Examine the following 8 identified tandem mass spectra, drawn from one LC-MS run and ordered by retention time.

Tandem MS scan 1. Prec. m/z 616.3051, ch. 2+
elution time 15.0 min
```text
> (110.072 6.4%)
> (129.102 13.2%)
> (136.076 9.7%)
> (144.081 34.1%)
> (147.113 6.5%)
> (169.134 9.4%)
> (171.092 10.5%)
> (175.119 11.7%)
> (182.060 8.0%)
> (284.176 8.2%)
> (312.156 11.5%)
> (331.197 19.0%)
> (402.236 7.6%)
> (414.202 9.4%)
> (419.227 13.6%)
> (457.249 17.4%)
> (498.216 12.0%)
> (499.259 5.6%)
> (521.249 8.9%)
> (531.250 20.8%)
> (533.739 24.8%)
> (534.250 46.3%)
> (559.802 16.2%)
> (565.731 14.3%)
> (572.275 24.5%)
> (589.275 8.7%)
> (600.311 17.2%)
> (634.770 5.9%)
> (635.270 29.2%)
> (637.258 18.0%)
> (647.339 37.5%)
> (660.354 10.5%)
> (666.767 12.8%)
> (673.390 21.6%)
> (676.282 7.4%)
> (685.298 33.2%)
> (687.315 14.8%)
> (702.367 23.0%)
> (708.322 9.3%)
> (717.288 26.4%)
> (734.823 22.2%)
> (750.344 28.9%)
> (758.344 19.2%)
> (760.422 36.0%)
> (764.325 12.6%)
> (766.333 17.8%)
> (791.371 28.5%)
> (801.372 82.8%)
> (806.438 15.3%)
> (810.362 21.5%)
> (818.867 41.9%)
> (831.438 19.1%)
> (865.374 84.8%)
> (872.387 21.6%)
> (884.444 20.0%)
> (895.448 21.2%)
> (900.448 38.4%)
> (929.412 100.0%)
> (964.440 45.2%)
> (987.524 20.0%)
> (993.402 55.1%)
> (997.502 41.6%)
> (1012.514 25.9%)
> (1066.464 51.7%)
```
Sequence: VAPVDIEEGM[Oxidation]R
Confidence: 90%
Could also be: none close
What each peak is: 175.119 -> y1; 531.250 -> y9^2; 637.258 -> y5; 750.344 -> y6; 801.372 -> y7-64; 865.374 -> y7; 900.448 -> y8-64; 964.440 -> y8
Likely co-fragmented peptide: KVTVTKDDSIILDGAGSK (3+), giving 147.113 -> y1; 419.227 -> y5; 534.250 -> y6; 647.339 -> y7; 760.422 -> y8

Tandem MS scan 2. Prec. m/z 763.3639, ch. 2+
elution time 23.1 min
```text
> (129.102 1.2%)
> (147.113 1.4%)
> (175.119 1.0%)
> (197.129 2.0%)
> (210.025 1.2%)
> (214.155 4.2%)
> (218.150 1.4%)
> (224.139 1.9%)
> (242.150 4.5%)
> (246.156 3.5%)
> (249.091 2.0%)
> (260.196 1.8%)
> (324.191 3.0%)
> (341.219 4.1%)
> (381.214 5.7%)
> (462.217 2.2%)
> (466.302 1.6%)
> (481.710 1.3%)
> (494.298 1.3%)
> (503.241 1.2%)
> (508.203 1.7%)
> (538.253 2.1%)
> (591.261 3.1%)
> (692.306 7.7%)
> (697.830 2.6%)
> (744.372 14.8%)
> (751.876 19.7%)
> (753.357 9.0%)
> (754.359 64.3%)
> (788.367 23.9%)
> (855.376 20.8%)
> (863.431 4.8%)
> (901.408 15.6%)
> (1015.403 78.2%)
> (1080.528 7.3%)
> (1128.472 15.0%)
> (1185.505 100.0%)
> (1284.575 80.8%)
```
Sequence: QLVGIC[Carbamidomethyl]YTEDEAK
Confidence: 99%
Could also be: none close
What each peak is: 129.102 -> y1-18; 147.113 -> y1; 214.155 -> a2; 218.150 -> y2; 224.139 -> b2-18; 242.150 -> b2; 324.191 -> b3-17; 341.219 -> b3; 381.214 -> b4-17; 462.217 -> y4; 494.298 -> b5-17; 508.203 -> y8^2; 591.261 -> y5; 692.306 -> y6; 754.359 -> precursor-18^2; 855.376 -> y7; 1015.403 -> y8; 1128.472 -> y9; 1185.505 -> y10; 1284.575 -> y11

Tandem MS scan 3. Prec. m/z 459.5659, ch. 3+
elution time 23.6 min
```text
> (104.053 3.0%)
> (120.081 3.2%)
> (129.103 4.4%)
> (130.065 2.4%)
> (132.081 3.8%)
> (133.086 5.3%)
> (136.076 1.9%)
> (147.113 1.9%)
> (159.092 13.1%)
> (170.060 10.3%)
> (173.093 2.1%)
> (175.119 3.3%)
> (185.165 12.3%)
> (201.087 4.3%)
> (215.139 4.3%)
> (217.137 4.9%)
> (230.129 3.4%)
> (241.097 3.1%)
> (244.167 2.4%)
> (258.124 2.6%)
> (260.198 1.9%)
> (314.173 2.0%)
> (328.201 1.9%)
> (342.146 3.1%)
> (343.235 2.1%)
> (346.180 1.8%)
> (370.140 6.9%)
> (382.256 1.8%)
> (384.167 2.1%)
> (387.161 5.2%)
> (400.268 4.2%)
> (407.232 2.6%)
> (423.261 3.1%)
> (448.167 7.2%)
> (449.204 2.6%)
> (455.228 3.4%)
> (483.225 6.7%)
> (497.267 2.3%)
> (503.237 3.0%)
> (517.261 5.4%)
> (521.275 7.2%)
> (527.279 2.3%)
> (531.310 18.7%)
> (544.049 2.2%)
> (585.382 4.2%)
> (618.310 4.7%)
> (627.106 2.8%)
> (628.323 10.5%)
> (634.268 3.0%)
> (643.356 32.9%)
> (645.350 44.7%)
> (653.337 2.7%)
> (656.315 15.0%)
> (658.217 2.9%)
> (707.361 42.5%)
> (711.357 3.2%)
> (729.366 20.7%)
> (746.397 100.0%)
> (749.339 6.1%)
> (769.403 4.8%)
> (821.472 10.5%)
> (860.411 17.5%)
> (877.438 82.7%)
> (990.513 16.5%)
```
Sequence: WAEIMTNMRPK
Confidence: 99%
Could also be: none close
What each peak is: 104.053 -> immonium M; 129.103 -> y1-18; 147.113 -> y1; 159.092 -> immonium W; 173.093 -> AE-28 internal; 201.087 -> AE internal; 230.129 -> a2; 244.167 -> y2; 258.124 -> b2; 314.173 -> AEI internal; 346.180 -> IMT internal; 382.256 -> y3-18; 387.161 -> b3; 400.268 -> y3; 503.237 -> TNMR internal; 531.310 -> y4; 628.323 -> y5-17; 645.350 -> y5; 729.366 -> y6-17; 746.397 -> y6; 860.411 -> y7-17; 877.438 -> y7; 990.513 -> y8

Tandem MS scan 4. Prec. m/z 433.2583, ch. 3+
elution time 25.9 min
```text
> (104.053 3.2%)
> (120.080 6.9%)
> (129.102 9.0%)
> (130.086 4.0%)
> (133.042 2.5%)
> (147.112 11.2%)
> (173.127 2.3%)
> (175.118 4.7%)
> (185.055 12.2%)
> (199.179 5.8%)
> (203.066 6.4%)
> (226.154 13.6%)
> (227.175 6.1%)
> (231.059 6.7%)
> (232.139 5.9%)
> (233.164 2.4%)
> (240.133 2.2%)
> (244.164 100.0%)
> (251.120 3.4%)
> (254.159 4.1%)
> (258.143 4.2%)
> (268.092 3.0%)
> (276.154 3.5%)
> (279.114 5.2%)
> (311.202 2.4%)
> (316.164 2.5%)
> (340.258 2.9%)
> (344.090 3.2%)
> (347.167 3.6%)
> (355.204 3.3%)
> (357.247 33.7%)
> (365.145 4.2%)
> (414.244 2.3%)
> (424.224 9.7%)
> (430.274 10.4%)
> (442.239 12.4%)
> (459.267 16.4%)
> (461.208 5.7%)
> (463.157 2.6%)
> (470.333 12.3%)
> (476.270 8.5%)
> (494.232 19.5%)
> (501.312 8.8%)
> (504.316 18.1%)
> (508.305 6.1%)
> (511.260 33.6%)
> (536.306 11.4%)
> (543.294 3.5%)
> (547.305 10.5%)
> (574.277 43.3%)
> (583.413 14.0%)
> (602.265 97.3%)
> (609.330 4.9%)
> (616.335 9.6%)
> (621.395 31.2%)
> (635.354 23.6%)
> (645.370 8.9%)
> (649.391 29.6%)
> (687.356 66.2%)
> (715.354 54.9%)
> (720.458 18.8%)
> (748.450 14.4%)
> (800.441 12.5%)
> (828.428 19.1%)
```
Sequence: RPTSC[Carbamidomethyl]LLILPK
Confidence: 99%
Could also be: none close
What each peak is: 129.102 -> y1-18; 130.086 -> y1-17; 133.042 -> immonium C(cam); 147.112 -> y1; 199.179 -> LL-28 internal; 226.154 -> y2-18; 227.175 -> LL internal; 244.164 -> y2; 254.159 -> b2; 340.258 -> LLI internal; 355.204 -> b3; 357.247 -> y3; 414.244 -> a4; 424.224 -> b4-18; 442.239 -> b4; 470.333 -> y4; 574.277 -> a5; 583.413 -> y5; 602.265 -> b5; 687.356 -> a6; 715.354 -> b6; 800.441 -> a7; 828.428 -> b7

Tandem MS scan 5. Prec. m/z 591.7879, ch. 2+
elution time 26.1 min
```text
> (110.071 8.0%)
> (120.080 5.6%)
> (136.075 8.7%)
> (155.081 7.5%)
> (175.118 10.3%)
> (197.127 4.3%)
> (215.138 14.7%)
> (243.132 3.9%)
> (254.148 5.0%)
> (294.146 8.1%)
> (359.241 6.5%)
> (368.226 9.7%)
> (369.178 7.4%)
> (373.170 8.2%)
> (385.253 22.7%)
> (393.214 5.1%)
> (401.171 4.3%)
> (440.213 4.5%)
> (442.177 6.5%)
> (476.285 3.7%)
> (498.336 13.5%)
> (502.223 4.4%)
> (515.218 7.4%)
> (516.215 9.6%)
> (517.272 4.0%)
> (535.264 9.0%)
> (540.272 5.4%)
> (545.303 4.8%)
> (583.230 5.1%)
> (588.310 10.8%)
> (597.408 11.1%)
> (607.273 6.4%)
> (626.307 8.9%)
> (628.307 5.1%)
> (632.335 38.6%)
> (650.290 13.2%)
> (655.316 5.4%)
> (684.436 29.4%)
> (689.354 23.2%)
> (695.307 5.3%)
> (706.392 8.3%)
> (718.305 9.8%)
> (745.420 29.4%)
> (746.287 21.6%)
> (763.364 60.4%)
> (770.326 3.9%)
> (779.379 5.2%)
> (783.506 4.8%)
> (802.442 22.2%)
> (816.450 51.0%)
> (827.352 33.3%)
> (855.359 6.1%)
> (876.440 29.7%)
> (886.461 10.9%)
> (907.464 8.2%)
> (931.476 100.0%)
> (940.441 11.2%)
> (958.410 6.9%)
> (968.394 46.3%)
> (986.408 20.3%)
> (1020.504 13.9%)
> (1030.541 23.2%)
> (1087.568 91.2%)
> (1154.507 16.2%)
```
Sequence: EILGDDFVM[Oxidation]K
Confidence: 90%
Could also be: none close
What each peak is: 120.080 -> immonium F; 215.138 -> a2; 243.132 -> b2; 294.146 -> y2; 393.214 -> y3; 476.285 -> y4-64; 540.272 -> y4; 655.316 -> y5; 770.326 -> y6; 827.352 -> y7; 876.440 -> y8-64; 940.441 -> y8
Likely co-fragmented peptide: ENDLNREDVSVIPIR (3+), giving 175.118 -> y1; 385.253 -> y3; 498.336 -> y4; 597.408 -> y5; 684.436 -> y6; 783.506 -> y7; 986.408 -> b8

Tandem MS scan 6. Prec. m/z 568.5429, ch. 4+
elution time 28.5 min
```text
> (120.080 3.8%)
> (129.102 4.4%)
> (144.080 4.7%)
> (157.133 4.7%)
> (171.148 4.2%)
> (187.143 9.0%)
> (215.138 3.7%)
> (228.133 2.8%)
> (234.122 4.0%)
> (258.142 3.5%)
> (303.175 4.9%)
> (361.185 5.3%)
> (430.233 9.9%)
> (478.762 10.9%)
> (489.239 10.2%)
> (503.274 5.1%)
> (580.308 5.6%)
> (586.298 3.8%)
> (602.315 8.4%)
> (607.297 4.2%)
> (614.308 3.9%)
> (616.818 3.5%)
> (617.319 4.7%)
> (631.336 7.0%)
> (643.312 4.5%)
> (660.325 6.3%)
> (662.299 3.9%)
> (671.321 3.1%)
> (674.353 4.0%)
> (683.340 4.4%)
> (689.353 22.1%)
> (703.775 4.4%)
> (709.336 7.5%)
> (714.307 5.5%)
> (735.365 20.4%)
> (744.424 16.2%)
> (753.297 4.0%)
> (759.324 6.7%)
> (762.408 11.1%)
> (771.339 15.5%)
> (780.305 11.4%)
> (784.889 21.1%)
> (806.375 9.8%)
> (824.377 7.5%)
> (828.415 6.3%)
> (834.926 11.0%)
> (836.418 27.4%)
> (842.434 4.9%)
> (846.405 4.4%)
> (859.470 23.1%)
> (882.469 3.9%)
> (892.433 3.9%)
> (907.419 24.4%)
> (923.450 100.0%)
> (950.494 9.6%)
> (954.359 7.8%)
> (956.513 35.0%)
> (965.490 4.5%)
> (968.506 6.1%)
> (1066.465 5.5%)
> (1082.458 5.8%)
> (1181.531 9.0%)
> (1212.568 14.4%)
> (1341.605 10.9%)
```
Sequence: GTAINFVVKEDESHLQDIQK
Confidence: 90%
Could also be: none close
What each peak is: 120.080 -> immonium F; 129.102 -> y1-18; 258.142 -> y2-17; 361.185 -> NFV internal; 503.274 -> y4; 586.298 -> b6-18; 614.308 -> y5-17; 631.336 -> y5; 643.312 -> b12-18^2; 662.299 -> y11-18^2; 671.321 -> y11^2; 735.365 -> y12^2; 744.424 -> y6; 784.889 -> y13^2; 950.494 -> y8-18; 968.506 -> y8; 1212.568 -> y10; 1341.605 -> y11

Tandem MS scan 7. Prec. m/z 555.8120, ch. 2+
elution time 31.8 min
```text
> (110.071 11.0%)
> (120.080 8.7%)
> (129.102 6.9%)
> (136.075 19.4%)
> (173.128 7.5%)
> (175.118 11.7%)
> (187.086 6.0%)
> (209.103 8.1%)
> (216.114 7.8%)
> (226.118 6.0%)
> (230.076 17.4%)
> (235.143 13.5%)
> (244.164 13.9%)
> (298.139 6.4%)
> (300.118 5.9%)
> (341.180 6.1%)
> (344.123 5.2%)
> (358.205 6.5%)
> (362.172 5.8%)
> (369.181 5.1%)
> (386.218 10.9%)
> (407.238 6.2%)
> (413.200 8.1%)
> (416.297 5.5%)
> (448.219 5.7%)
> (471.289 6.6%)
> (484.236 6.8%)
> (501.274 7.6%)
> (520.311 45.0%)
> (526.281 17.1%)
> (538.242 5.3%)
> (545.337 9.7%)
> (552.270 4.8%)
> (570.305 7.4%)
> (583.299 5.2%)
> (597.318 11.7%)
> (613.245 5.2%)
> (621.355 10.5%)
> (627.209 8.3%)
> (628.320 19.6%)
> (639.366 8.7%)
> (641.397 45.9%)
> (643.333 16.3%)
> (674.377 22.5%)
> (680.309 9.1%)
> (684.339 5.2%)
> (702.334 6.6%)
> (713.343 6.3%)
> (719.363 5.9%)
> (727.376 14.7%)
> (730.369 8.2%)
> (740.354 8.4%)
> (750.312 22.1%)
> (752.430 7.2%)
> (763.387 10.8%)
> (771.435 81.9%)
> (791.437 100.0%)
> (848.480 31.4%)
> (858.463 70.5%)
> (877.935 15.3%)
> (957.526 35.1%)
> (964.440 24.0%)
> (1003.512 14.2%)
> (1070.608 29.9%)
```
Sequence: VYNLTPYLK
Confidence: 90%
Could also be: none close
What each peak is: 129.102 -> y1-18; 136.075 -> immonium Y; 235.143 -> a2; 520.311 -> y4; 621.355 -> y5; 848.480 -> y7

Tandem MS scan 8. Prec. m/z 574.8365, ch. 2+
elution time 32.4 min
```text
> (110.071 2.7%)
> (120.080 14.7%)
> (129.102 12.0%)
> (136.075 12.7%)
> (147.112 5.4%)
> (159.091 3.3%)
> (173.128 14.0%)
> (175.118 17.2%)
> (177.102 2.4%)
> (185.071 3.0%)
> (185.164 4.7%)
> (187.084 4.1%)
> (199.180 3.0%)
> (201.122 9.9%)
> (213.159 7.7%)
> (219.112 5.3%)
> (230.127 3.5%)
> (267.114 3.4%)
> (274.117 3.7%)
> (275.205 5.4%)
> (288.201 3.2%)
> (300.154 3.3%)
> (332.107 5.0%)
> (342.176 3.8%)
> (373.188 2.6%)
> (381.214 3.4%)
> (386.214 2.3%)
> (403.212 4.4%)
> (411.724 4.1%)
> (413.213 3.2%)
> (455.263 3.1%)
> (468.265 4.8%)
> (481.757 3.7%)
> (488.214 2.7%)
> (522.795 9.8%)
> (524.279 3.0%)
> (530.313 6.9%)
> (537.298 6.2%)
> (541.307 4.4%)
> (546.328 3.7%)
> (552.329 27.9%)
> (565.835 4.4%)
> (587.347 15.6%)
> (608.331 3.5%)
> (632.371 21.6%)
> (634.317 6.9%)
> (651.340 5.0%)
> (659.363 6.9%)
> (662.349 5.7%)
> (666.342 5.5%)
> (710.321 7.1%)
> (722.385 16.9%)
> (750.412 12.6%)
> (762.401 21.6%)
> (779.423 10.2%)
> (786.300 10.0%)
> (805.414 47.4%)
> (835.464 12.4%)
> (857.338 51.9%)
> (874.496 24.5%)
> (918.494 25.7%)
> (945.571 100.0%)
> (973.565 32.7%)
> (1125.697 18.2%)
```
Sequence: SLLLNNIAYK
Confidence: 90%
Could also be: none close
What each peak is: 129.102 -> y1-18; 136.075 -> immonium Y; 147.112 -> y1; 173.128 -> a2; 201.122 -> b2; 381.214 -> y3; 565.835 -> precursor-18^2; 608.331 -> y5; 722.385 -> y6; 835.464 -> y7

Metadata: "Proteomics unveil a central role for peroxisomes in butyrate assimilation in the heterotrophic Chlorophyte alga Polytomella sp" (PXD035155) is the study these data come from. Sample origin: Polytomella sp. SAG 198.80. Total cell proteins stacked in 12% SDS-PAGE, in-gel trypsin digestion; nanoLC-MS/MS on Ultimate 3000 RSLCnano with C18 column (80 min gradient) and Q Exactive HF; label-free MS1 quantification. Sample details: strain: SAG 198.80; material: cells; medium: HAP medium with acetate (1 gC/L); time: exponential growth phase. Cleaved with trypsin. Spectra were acquired on Q Exactive HF.